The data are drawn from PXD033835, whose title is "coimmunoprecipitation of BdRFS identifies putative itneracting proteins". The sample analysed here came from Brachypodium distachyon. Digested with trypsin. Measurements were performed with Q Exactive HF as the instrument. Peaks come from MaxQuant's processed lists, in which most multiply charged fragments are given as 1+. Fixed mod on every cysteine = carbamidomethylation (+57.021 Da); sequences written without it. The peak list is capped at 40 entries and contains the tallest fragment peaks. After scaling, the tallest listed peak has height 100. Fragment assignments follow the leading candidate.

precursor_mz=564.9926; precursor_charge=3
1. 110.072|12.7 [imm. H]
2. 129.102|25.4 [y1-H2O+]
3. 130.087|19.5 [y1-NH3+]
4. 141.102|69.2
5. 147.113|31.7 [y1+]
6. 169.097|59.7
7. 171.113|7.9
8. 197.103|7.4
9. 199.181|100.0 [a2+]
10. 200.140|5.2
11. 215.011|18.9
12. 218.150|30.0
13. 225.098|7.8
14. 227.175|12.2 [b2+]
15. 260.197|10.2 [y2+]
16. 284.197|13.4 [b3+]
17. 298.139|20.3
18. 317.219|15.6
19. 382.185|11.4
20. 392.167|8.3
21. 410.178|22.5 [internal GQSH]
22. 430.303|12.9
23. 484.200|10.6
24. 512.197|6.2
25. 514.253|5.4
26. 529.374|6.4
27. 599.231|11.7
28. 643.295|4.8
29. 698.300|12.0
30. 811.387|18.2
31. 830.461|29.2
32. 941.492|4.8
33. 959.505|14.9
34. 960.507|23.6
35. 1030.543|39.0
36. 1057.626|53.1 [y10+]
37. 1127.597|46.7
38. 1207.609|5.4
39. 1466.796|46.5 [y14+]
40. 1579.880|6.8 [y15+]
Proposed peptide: LIGQSHPTGLTTNLLK, probability 0.90
PTMs: none | Calculated monoisotopic mass: 1691.9570 Da | Share of listed intensity explained: 41% | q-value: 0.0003 | Source protein: RRM domain-containing protein (LOC100822879, I1I596) | Position in protein: 33-48 | Species: Brachypodium distachyon | Measured neutral mass: 1691.956 Da